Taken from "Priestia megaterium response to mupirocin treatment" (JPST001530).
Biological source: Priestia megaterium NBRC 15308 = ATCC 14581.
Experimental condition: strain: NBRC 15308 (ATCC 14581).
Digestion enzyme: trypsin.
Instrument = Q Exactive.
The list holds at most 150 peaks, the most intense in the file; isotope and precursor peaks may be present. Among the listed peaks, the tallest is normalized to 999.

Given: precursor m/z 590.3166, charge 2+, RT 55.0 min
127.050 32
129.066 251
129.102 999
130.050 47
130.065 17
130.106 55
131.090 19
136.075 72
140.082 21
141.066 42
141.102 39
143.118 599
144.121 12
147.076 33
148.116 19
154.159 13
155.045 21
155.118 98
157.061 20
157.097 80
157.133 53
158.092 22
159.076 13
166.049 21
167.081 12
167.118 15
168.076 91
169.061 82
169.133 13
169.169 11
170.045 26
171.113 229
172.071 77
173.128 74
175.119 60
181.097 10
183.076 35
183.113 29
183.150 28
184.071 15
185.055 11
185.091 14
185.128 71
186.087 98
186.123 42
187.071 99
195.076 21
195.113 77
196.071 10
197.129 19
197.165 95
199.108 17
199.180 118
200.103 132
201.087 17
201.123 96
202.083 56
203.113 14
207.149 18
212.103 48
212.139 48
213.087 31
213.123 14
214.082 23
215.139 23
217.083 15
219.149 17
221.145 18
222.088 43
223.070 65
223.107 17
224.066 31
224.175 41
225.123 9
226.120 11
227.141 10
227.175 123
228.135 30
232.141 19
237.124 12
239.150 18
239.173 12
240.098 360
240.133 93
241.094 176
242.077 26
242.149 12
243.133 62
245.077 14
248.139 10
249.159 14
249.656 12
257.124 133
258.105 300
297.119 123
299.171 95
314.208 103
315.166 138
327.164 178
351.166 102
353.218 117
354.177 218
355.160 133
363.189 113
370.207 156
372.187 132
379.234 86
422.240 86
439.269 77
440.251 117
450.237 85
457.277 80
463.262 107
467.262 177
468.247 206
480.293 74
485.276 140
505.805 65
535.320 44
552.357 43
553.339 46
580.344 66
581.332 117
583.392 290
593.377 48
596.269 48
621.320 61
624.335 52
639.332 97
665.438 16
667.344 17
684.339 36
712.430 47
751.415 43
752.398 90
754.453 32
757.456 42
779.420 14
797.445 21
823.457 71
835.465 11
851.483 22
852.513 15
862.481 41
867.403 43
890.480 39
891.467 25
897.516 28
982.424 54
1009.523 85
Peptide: GIGEALYISEK
P(correct): 95%
Next best: none in contention
Formula: C53H86N12O18
Calculated monoisotopic mass: 1178.6183 Da
Precursor error: +0.3 ppm
Share of listed intensity explained: 24%
Backbone bonds with an ion: 5 of 10
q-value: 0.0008
Order not shown by the fragments: G1-I2, A5-L6, Y7-I8, S9-K11
Assigned peaks:
y1-H2O 129.102
y1-H2O M+1 130.106
immonium Y 136.075
a2 143.118
a2 M+1 144.121
b2 171.113
b3 228.135
y3 363.189
y8-NH3(2+) 468.247
y5-H2O 621.320
y5 639.332
y7 823.457
y9 1009.523